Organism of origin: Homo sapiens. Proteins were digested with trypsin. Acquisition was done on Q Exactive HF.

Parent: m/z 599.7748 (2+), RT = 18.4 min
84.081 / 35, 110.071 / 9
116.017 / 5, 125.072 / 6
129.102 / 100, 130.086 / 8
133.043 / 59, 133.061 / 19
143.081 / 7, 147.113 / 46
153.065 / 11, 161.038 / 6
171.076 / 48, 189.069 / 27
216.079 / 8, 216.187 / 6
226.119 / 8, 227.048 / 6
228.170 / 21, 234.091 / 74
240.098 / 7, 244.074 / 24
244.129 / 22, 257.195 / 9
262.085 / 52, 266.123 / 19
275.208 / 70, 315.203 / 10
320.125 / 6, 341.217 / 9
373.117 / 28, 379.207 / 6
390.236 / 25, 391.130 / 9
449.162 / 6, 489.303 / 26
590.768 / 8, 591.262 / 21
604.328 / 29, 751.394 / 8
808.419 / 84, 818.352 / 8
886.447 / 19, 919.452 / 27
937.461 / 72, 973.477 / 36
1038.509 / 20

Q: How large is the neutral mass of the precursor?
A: 1197.535 Da, found by subtracting 1.00728 from the m/z and multiplying the difference by 2.

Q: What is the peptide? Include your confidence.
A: C(cam)TEGFN(deam)VDKK
Assignment confidence: 99%

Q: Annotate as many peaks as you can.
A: {"84.081": "imm K-NH3", "129.102": "y1-H2O", "130.086": "y1-NH3", "133.043": "a1", "147.113": "y1", "234.091": "a2", "244.074": "b2-H2O", "244.129": "int DK", "257.195": "y2-H2O", "262.085": "b2", "275.208": "y2", "320.125": "int GFN(deam)", "373.117": "b3-H2O", "390.236": "y3", "391.130": "b3", "489.303": "y4", "590.768": "p-H2O²⁺", "591.262": "p-NH3²⁺", "604.328": "y5", "751.394": "y6", "808.419": "y7", "919.452": "y8-H2O", "937.461": "y8", "1038.509": "y9"}

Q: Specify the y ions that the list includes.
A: y1, y2, y3, y4, y5, y6, y7, y8 and y9.